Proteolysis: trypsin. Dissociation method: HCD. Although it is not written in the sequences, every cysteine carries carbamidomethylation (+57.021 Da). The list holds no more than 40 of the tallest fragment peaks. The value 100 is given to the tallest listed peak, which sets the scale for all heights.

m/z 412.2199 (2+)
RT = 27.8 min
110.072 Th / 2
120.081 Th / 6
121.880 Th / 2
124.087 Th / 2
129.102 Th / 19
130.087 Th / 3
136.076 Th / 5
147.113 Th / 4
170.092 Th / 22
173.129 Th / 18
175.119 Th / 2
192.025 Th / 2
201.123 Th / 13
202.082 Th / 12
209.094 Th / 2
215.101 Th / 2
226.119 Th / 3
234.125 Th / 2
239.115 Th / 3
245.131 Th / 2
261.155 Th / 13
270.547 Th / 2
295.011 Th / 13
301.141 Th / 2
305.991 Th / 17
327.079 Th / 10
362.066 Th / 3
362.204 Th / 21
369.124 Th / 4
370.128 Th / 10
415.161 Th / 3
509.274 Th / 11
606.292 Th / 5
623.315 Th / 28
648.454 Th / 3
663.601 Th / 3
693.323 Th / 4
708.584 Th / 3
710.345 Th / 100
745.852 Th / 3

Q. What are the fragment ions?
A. 147.11 is y1+ +K, 261.16 is y2+ +N, 362.20 is y3+ +T, 509.27 is y4+ +F, 623.32 is y5+ +N, 710.35 is y6+ +S, 201.12 is b2+ +IS, 129.10 is y1-H2O+, 130.09 is y1-NH3+, 606.29 is y5-NH3+, 693.32 is y6-NH3+, 173.13 is a2+, 202.08 is internal SN, 120.08 is imm(F)

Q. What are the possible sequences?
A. {"ISNFTNK": 0.99}